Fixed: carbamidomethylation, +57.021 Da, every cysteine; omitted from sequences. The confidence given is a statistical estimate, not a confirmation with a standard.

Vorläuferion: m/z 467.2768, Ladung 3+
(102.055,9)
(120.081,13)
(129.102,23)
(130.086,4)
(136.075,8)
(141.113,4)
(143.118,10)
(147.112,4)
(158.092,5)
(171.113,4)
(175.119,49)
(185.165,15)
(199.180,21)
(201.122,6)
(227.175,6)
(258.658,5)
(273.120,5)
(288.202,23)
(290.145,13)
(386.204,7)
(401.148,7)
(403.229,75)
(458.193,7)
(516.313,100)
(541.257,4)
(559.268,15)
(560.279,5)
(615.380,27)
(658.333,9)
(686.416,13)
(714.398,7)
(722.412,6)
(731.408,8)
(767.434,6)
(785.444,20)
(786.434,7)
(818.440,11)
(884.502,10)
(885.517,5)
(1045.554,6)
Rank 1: LLKETEAVILDR
Conf.: very strong, 99%
Not ruled out: none in contention
Mods: none | Mass error: +0.2 ppm | Share of listed intensity explained: 68% | Backbone bonds with an ion: 8 of 11 | Protein: Putative competence-damage inducible protein (cinA, A0ABM5LWH1) | Neutral mass: 1398.809 Da
Fragment annotation:
- imm(E), 102.06
- internal AV-28, 143.12
- y(1)-17, 158.09
- internal AV, 171.11
- y(1), 175.12
- a(2), 199.18
- b(2), 227.18
- y(4)^2+, 258.66
- y(2)-17, 273.12
- y(2), 290.15
- y(3)-17, 386.20
- y(3), 403.23
- y(4), 516.31
- y(5), 615.38
- y(6), 686.42
- b(6), 714.40
- b(7)-18, 767.43
- b(7), 785.44
- b(8), 884.50
- y(9), 1045.55

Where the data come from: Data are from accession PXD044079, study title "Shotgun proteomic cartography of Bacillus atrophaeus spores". Biological source: Bacillus atrophaeus ATCC 9372. Recorded for this sample: strain: ATCC 9372; material: spores; extract: SDS-PAGE single band, trypsin digest. Proteolysis: trypsin. Data acquired on Q Exactive HF.